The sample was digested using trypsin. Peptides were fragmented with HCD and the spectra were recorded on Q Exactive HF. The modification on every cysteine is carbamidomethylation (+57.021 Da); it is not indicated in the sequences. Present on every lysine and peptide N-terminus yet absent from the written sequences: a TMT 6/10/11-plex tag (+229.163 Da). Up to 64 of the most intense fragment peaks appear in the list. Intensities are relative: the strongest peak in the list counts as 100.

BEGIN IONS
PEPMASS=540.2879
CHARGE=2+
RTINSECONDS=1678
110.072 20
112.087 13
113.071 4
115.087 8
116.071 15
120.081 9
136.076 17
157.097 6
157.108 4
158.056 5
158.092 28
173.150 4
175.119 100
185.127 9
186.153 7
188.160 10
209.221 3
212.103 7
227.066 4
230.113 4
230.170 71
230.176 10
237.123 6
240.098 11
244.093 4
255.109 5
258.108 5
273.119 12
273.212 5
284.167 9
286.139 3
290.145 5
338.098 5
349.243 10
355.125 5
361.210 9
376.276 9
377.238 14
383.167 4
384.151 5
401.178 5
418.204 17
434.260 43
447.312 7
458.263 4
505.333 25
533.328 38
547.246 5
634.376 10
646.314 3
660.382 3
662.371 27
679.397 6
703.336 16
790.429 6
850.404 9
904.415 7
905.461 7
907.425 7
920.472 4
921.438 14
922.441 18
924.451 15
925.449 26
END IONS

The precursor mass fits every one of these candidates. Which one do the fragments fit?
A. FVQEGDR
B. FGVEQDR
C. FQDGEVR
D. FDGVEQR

Option B. The number of matched b and y ions is 6 for A, 12 for B, 4 for C and 4 for D.

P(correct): 0.99
Marked peaks:
175.119 y1 +R
290.145 y2 +D
418.204 y3 +Q
547.246 y4 +E
646.314 y5 +V
703.336 y6 +G
377.238 b1 +F
434.260 b2 +G
533.328 b3 +V
662.371 b4 +E
790.429 b5 +Q
905.461 b6 +D
157.108 y1-18
158.092 y1-17
273.119 y2-17
401.178 y3-17
349.243 a1
505.333 a3
634.376 a4
157.097 int(GV)
230.113 int(EQ-28)
240.098 int(EQ-18)
244.093 int(QD)
258.108 int(EQ)
286.139 int(GVE)
112.087 Imm-R-17
120.081 Imm-F
230.170 cleaved tag